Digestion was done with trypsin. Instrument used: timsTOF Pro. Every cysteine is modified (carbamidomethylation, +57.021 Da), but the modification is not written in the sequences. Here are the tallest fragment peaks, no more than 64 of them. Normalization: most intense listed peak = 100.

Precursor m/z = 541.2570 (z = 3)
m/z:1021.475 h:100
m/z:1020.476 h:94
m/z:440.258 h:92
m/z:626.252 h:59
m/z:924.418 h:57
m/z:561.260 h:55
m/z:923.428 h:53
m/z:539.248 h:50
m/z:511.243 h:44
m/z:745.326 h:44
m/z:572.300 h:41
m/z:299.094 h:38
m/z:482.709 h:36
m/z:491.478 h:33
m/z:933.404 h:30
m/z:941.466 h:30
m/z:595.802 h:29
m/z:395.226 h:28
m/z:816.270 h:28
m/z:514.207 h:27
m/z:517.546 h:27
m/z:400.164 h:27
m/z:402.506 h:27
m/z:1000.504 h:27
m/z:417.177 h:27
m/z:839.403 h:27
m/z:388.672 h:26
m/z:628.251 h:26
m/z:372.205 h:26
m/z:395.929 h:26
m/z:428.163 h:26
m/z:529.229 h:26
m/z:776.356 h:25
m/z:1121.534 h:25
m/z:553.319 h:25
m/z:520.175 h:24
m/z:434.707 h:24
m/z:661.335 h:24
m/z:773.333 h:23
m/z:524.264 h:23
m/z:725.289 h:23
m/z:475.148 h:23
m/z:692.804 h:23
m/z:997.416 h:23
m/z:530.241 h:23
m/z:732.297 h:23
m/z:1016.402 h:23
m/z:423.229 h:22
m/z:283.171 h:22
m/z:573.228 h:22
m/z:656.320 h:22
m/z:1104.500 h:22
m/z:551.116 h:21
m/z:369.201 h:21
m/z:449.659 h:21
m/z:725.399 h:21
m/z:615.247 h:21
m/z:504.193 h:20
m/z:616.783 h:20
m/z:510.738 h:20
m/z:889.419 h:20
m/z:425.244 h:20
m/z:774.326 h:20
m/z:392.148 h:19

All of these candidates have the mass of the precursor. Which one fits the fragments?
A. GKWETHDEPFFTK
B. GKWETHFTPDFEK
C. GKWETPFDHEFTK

C - GKWETPFDHEFTK. How many b and y ions does each candidate match? 6 for A, 6 for B and 10 for C.

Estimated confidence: 0.99
Assignments: b3 372.205 | y3 395.226 | int. FDH 400.164 | int. WET 417.177 | y8++ 510.738 | y4 524.264 | y9++ 561.260 | y10-H2O++ 616.783 | int. PFDHE 626.252 | y5 661.335 | y6 776.356 | y7 923.428 | y8 1020.476 | y8 isotope 1021.475 | y9-NH3 1104.500 | y9 1121.534